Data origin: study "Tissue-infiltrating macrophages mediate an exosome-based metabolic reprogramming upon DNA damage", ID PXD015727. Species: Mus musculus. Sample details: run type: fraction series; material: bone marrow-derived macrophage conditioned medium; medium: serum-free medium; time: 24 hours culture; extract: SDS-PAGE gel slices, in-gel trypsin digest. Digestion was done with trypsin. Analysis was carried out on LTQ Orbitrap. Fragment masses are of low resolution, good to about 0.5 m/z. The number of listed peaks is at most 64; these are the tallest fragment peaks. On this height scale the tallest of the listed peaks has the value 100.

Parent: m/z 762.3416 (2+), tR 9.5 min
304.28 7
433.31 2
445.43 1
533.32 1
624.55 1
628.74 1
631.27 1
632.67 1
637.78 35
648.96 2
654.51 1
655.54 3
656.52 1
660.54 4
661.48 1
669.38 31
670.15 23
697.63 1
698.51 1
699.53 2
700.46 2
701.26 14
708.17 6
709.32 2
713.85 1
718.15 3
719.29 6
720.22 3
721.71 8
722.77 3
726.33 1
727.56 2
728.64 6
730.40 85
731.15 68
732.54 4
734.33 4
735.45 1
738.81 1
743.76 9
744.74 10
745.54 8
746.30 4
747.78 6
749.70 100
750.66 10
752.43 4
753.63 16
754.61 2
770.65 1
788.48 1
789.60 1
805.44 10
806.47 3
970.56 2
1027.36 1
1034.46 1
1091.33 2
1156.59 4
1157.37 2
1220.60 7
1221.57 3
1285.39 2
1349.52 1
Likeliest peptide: ADAM(+15.99)AKDRSEEER
ID confidence: probable, 90%
Molecular formula: C58H98N20O26S
Share of listed intensity explained: 18%
Bonds covered: 3 of 12
Species: Mus musculus
Neutral mass: 1522.669 Da
Order not shown by the fragments: A1-D2, A3-D7, R8-E11, E12-R13
Annotation:
304.28 7 y_2
433.31 2 n/a
445.43 1 n/a
533.32 1 n/a
624.55 1 n/a
628.74 1 n/a
631.27 1 n/a
632.67 1 n/a
637.78 35 n/a
648.96 2 n/a
654.51 1 n/a
655.54 3 n/a
656.52 1 n/a
660.54 4 y_11-H2O^2
661.48 1 n/a
669.38 31 y_11^2
670.15 23 n/a
697.63 1 n/a
698.51 1 n/a
699.53 2 n/a
700.46 2 n/a
701.26 14 b_7-H2O
708.17 6 n/a
709.32 2 n/a
713.85 1 n/a
718.15 3 n/a
719.29 6 b_7
720.22 3 b_7+i
721.71 8 n/a
722.77 3 n/a
726.33 1 n/a
727.56 2 n/a
728.64 6 n/a
730.40 85 n/a
731.15 68 n/a
732.54 4 n/a
734.33 4 n/a
735.45 1 n/a
738.81 1 n/a
743.76 9 n/a
744.74 10 n/a
745.54 8 n/a
746.30 4 n/a
747.78 6 n/a
749.70 100 n/a
750.66 10 n/a
752.43 4 n/a
753.63 16 precursor-H2O^2
754.61 2 n/a
770.65 1 n/a
788.48 1 n/a
789.60 1 n/a
805.44 10 y_6
806.47 3 y_6+i
970.56 2 n/a
1027.36 1 n/a
1034.46 1 n/a
1091.33 2 n/a
1156.59 4 n/a
1157.37 2 n/a
1220.60 7 b_11
1221.57 3 b_11+i
1285.39 2 n/a
1349.52 1 n/a